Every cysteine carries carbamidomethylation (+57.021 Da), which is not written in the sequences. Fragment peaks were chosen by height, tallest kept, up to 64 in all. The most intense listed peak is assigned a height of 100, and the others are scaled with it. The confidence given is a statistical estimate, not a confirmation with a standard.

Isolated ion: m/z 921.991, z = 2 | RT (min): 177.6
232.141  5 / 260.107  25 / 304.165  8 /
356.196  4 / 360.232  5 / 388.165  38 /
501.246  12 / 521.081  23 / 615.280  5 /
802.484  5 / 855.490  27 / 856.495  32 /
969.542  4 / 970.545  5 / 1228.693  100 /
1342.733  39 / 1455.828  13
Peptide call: MQQLNPSEISEIIKGR, 90%
Elemental formula: C78H135N23O26S; Theoretical neutral mass: 1841.9669 Da; Matched intensity: 72%; Residues whose order the peaks leave open: M1-Q2, P6-I9, S10-I13, G15-R16
Assignments: 232.141 is y2 | 360.232 is y3 | 802.484 is y7 | 1228.693 is y11 | 1342.733 is y12 | 1455.828 is y13 | 260.107 is b2 | 388.165 is b3 | 501.246 is b4 | 615.280 is b5 | 356.196 is QLN internal

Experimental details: Material from Pseudomonas putida KT2440 was analysed. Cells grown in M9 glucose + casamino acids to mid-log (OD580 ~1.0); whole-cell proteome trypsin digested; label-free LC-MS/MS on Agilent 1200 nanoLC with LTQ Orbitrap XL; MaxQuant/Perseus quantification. Digestion: trypsin. The peptides were measured on LTQ Orbitrap XL.